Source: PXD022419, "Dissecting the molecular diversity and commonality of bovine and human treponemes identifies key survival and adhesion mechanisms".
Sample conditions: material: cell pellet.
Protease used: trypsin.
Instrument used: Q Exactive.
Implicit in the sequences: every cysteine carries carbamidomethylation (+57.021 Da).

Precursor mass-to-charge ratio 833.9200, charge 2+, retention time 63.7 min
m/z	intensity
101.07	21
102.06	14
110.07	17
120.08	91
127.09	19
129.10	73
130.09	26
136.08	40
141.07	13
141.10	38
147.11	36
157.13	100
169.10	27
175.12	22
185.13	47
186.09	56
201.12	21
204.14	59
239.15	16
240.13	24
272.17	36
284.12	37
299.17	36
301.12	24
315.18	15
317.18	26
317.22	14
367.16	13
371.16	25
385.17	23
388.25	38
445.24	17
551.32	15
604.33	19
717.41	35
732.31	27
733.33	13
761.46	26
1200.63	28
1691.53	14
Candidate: AINADFCNPLYALGK
Estimated probability: 0.99
Modified residues: only the fixed ones
Calculated mass: 1665.8185 Da
Precursor error: +4.2 ppm
Backbone bonds with an ion: 8 of 14
Measured neutral mass: 1665.825 Da
Peak identities:
101.07	21	?
102.06	14	?
110.07	17	?
120.08	91	Imm-F
127.09	19	?
129.10	73	y1-H2O
130.09	26	y1-NH3
136.08	40	Imm-Y
141.07	13	?
141.10	38	?
147.11	36	y1
157.13	100	a2
169.10	27	?
175.12	22	?
185.13	47	b2
186.09	56	internal NA
201.12	21	?
204.14	59	y2
239.15	16	?
240.13	24	?
272.17	36	?
284.12	37	?
299.17	36	b3
301.12	24	internal NAD
315.18	15	?
317.18	26	?
317.22	14	y3
367.16	13	?
371.16	25	?
385.17	23	?
388.25	38	y4
445.24	17	internal PLYA
551.32	15	y5
604.33	19	?
717.41	35	?
732.31	27	?
733.33	13	?
761.46	26	y7
1200.63	28	?
1691.53	14	?